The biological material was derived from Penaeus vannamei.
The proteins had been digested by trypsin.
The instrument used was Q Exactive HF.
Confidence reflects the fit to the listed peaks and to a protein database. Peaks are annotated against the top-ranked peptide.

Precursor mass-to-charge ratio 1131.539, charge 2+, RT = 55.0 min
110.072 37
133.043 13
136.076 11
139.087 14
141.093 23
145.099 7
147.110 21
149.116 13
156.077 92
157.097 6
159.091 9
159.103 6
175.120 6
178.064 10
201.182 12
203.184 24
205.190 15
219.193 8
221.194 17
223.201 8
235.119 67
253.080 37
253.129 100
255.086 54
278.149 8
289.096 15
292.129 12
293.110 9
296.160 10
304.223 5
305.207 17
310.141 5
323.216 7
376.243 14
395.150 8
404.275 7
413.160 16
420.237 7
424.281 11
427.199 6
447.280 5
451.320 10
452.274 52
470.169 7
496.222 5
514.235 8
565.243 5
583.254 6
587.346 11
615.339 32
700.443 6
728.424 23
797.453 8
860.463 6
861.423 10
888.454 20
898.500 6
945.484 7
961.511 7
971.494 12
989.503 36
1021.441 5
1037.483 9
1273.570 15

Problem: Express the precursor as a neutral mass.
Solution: 2261.063 Da, calculated as (m/z − 1.00728) × 2.

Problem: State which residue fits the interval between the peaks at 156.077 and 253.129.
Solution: Delta = 97.052; match: proline (P) (residue mass 97.053).

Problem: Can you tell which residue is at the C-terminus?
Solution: It is histidine (H).

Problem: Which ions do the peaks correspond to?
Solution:
110.072	Imm-H
133.043	Imm-C(cam)
136.076	Imm-Y
156.077	y1
235.119	y2-H2O
253.129	y2
278.149	internal TPP-H2O
296.160	internal TPP
395.150	y3-H2O
413.160	y3
424.281	a1
427.199	internal PPTM
452.274	b1
514.235	internal PPTMS
587.346	a2
615.339	b2
700.443	a3
728.424	b3
860.463	a4
888.454	b4
961.511	a5
971.494	b5-H2O
989.503	b5
1273.570	y11

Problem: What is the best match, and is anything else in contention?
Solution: [iTRAQ8plex]-FYLC[Carbamidomethyl]TPPTMSSFLC[Carbamidomethyl]PH
Assignment confidence: 99%

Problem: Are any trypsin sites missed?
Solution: None were missed.

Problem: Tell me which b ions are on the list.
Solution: b1, b2, b3, b4 and b5.

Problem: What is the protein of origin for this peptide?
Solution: Obstructor F2 (A0A6S4IPB2), residues 181 to 196; it is shared, with other genes numbering 3.